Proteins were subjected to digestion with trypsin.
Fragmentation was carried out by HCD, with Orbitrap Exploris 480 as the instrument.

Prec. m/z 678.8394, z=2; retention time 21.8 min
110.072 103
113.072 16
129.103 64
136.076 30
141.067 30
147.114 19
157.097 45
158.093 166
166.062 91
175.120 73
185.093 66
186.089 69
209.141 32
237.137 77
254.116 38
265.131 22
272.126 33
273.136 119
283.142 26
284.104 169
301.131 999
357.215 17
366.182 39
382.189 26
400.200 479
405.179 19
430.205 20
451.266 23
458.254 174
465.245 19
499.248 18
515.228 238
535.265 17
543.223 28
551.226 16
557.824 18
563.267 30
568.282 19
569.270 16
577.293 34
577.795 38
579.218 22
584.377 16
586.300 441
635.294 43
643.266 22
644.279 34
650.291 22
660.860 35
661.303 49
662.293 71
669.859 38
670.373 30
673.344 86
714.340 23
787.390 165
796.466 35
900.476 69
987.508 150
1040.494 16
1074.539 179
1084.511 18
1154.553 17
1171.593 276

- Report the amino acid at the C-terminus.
  Arginine (R).

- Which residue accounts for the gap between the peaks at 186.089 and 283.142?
  They sit 97.053 apart, and that matches proline (P) (residue mass 97.053).

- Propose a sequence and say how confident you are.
  NAPSSLNSQPWR (confidence 99%)

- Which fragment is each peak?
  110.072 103 ?
113.072 16 ?
129.103 64 ?
136.076 30 ?
141.067 30 ?
147.114 19 ?
157.097 45 ?
158.093 166 a2
166.062 91 ?
175.120 73 y1
185.093 66 ?
186.089 69 b2
209.141 32 ?
237.137 77 ?
254.116 38 int. PSS-H2O
265.131 22 b3-H2O
272.126 33 int. PSS
273.136 119 ?
283.142 26 b3
284.104 169 ?
301.131 999 ?
357.215 17 ?
366.182 39 ?
382.189 26 ?
400.200 479 ?
405.179 19 ?
430.205 20 ?
451.266 23 ?
458.254 174 y3
465.245 19 ?
499.248 18 ?
515.228 238 ?
535.265 17 ?
543.223 28 ?
551.226 16 ?
557.824 18 ?
563.267 30 ?
568.282 19 ?
569.270 16 ?
577.293 34 y10-H2O 2+
577.795 38 y10-H2O 2+ iso1
579.218 22 ?
584.377 16 ?
586.300 441 y10 2+
635.294 43 ?
643.266 22 ?
644.279 34 ?
650.291 22 ?
660.860 35 ?
661.303 49 ?
662.293 71 ?
669.859 38 ?
670.373 30 ?
673.344 86 y5
714.340 23 ?
787.390 165 y6
796.466 35 ?
900.476 69 y7
987.508 150 y8
1040.494 16 ?
1074.539 179 y9
1084.511 18 ?
1154.553 17 ?
1171.593 276 y10